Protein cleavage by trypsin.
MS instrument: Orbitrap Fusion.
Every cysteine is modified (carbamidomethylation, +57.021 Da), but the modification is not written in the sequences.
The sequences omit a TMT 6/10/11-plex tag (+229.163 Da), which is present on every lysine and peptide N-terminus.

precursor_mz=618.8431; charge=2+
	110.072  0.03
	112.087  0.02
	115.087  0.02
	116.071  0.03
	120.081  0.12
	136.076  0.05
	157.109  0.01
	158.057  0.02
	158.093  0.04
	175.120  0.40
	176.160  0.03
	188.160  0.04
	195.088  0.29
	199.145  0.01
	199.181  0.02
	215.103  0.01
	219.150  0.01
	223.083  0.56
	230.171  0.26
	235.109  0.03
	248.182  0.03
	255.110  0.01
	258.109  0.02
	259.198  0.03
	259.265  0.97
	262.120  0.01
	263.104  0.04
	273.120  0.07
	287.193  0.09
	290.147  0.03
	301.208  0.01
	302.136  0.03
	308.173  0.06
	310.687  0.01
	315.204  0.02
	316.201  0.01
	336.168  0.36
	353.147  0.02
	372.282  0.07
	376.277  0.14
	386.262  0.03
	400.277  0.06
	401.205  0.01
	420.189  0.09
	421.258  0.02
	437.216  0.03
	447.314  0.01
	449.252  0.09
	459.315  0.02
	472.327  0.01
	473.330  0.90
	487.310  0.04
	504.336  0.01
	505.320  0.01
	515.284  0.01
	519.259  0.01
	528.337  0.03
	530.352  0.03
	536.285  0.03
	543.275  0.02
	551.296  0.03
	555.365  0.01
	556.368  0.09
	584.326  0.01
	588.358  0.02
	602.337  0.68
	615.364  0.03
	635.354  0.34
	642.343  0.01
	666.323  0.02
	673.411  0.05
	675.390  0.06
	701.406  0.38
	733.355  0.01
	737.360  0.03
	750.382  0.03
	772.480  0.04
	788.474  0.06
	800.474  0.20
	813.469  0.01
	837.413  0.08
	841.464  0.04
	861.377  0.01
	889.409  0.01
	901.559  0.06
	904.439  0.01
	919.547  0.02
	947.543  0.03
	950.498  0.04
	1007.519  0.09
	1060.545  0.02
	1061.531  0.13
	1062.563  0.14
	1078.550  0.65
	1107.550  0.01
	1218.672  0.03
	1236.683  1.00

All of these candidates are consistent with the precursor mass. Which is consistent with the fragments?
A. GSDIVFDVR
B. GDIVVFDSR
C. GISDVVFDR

Which one? C, GISDVVFDR. Series b and y, matched ions: 8 for A, 4 for B and 16 for C.

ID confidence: 99%
Peaks accounted for:
mz,ion
112.087,imm. R-NH3
120.081,imm. F
157.109,y(1)-H2O+
158.093,y(1)-NH3+
175.120,y(1)+
230.171,cleaved tag
259.198,a(1)+
273.120,y(2)-NH3+
287.193,b(1)+
290.147,y(2)+
302.136,internal-SDV
372.282,a(2)+
400.277,b(2)+
401.205,internal-SDVV
420.189,y(3)-NH3+
437.216,y(3)+
459.315,a(3)+
487.310,b(3)+
519.259,y(4)-NH3+
536.285,y(4)+
584.326,b(4)-H2O+
602.337,b(4)+
635.354,y(5)+
673.411,a(5)+
701.406,b(5)+
733.355,y(6)-NH3+
750.382,y(6)+
772.480,a(6)+
800.474,b(6)+
837.413,y(7)+
919.547,a(7)+
947.543,b(7)+
950.498,y(8)+
1062.563,b(8)+
1236.683,parent+